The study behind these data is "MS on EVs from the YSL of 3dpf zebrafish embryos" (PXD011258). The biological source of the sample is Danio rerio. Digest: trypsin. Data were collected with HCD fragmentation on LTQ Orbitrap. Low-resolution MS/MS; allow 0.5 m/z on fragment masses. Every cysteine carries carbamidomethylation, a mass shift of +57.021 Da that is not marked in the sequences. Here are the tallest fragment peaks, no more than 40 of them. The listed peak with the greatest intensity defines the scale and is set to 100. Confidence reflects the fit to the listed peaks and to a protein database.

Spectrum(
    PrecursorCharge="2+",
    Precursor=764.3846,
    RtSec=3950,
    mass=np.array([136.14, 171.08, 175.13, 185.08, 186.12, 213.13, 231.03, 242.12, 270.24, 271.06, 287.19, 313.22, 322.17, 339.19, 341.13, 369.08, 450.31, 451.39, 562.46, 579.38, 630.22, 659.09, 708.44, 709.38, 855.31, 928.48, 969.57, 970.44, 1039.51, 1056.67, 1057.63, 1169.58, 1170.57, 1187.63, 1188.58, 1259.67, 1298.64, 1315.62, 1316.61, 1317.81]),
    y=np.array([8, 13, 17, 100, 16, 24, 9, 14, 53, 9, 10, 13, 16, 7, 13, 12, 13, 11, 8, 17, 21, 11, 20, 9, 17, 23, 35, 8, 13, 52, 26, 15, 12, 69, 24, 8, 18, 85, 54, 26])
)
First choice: VIGAMSNFEEFRK 0.99
Mods: none
Elemental formula: C68H106N18O20S
Precursor mass error: -0.3 ppm
Share of listed intensity explained: 73%
Cleavages seen: 8 of 12
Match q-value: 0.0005
Protein match: Phosphate-regulating neutral endopeptidase PHEX isoform X1 (phex, A0AC58IPQ3)
Location: 713-725
Organism: Danio rerio
Measured neutral mass: 1526.755 Da
Residues whose order the peaks leave open: V1-I2, N7-F8, F11-K13
Annotation: a2 (185.08); b2 (213.13); a3 (242.12); b3 (270.24); a4 (313.22); b4 (341.13); y3 (450.31); y4 (579.38); y5 (708.44); y5 isotope (709.38); y7 (969.57); y7 isotope (970.44); y8-NH3 (1039.51); y8 (1056.67); y8 isotope (1057.63); y9-H2O (1169.58); y9 (1187.63); y9 isotope (1188.58); y11-NH3 (1298.64); y11 (1315.62); y11 isotope (1316.61)